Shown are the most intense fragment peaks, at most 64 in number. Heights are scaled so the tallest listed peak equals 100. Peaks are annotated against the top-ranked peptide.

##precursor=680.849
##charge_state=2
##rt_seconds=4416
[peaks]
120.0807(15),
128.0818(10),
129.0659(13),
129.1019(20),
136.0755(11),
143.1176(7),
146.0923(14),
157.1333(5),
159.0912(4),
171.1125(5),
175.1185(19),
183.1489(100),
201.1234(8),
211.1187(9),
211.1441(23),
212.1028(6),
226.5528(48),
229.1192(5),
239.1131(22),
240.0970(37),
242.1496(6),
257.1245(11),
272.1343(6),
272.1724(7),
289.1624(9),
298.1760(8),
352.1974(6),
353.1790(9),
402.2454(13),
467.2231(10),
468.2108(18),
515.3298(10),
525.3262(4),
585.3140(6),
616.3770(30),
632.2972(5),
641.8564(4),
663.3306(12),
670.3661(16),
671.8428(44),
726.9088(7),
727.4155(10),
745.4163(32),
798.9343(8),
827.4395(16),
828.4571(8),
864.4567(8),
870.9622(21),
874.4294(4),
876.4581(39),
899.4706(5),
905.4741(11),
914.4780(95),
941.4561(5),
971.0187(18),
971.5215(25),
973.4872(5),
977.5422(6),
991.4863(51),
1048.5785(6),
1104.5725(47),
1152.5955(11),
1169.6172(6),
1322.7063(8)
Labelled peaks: {"y1+ +R": 175.12, "y2+ +N": 289.16, "y3+ +L": 402.25, "y4+ +L": 515.33, "y5+ +T": 616.38, "y6+ +E": 745.42, "y7+ +M": 876.46, "y8+ +D": 991.49, "y9+ +L": 1104.57, "b2+ +QQ": 257.12, "y2-NH3+": 272.13, "y6-H2O+": 727.42, "b2-H2O+": 239.11, "b2-NH3+": 240.10, "b3-H2O+": 352.20, "b3-NH3+": 353.18, "b4-H2O+": 467.22, "b4-NH3+": 468.21, "precursor-H2O++": 671.84, "int(LD-CO)": 201.12, "int(LD)": 229.12, "int(QL)": 242.15}
ID: QQLDMETLLNR
Certainty: firm
Formula: C56H97N17O20S; Calculated mass: 1359.6816 Da; From protein: Uncharacterized protein (Ferpe_1916, H9UEM2); Protein positions: 20-30; Species: Fervidobacterium pennivorans; Precursor neutral mass: 1359.683 Da; Residues whose order the peaks leave open: none

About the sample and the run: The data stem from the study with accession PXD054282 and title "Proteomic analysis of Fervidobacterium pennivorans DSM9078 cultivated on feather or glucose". organism=Fervidobacterium pennivorans DSM 9078. The proteins were cleaved with trypsin. MS/MS acquired on Orbitrap Exploris 480.